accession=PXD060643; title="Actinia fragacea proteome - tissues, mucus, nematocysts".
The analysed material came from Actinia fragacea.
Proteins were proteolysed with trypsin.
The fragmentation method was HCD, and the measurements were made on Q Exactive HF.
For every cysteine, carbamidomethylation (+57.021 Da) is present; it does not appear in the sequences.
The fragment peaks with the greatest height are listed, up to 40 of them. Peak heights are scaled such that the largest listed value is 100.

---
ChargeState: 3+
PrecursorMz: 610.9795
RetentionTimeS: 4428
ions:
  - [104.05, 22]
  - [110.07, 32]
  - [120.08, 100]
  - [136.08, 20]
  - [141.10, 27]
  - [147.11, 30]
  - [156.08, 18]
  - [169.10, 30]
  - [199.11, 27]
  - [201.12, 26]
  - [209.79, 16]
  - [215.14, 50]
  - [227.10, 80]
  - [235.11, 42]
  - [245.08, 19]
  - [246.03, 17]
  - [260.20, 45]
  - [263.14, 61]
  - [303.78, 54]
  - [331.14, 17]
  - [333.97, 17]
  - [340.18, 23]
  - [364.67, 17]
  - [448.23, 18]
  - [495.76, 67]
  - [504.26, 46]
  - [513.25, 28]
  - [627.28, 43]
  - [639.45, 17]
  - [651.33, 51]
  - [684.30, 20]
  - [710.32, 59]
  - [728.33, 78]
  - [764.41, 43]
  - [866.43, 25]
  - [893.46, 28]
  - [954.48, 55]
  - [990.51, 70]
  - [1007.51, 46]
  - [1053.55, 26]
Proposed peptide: DFIHNTIPEIFDELK
Estimated confidence: very high, 99%
PTMs: none
Molecular formula: C85H127N19O26
Precursor error: -1.8 ppm
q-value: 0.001
Protein match: Prosaposin-like (LOC116306814, A0A6P8IZZ5)
Protein positions: 301-315
Measured neutral mass: 1829.917 Da
Order not fixed by the main ion series: D1-H4, D12-E13
Fragment matches: 110.07 imm. H | 120.08 imm. F | 147.11 y1 | 199.11 int. PE-28 | 215.14 int. TI | 227.10 int. PE | 235.11 a2 | 245.08 int. DE | 260.20 y2 | 340.18 int. IPE | 364.67 b6^2 | 495.76 y8^2 | 504.26 y4 | 513.25 b4 | 627.28 b5 | 651.33 y5 | 710.32 b6-18 | 728.33 b6 | 764.41 y6 | 893.46 y7 | 990.51 y8